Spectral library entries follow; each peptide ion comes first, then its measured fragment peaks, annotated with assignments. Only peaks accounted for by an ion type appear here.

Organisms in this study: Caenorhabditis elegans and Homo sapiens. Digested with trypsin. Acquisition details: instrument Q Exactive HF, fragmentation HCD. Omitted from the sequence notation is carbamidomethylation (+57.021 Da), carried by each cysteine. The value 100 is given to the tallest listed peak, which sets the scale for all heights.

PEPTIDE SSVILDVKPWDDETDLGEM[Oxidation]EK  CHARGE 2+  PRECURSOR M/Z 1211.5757
227.175,7.3 (internal IL)
228.172,9.6 (internal VK)
256.129,76.3 (b3-H2O)
258.144,8.7 (y2-H2O)
274.140,100.0 (b3)
276.154,7.2 (y2)
328.188,10.5 (internal LDV)
342.202,37.3 (internal ILD)
359.229,23.6 (a4)
369.216,14.7 (b4-H2O)
387.224,83.1 (b4)
399.163,7.1 (internal PWD)
413.274,7.9 (internal SVIL)
423.192,17.9 (y3)
441.273,18.7 (internal VILD)
472.311,7.7 (a5)
482.298,15.3 (b5-H2O)
488.232,8.6 (y4-CH4SO)
500.309,20.8 (b5)
545.258,19.0 (y5-CH4SO)
597.328,18.5 (b6-H2O)
609.255,24.8 (y5)
615.335,47.3 (b6)
658.340,18.9 (y6-CH4SO)
696.398,11.7 (b7-H2O)
714.400,14.8 (b7)
722.340,33.3 (y6)
790.820,11.0 (y13++)
854.878,11.1 (y14++)
874.410,7.7 (y8-CH4SO)
938.407,9.0 (y8)
1067.461,9.8 (y9)
1118.491,8.6 (y10-CH4SO)
1179.577,25.7 (parent-CH4SO++)
1182.488,11.8 (y10)
1297.505,8.7 (y11)
1516.645,84.4 (y13-CH4SO)
1562.628,9.5 (y13-H2O)
1567.741,9.0 (b14-H2O)
1580.645,85.0 (y13)
1644.742,15.6 (y14-CH4SO)
1700.793,8.2 (b15)
1708.739,18.5 (y14)
1807.786,9.5 (y15)
1858.838,11.3 (y16-CH4SO)
1922.829,10.0 (y16)
1971.908,7.0 (y17-CH4SO)
Certainty: 0.99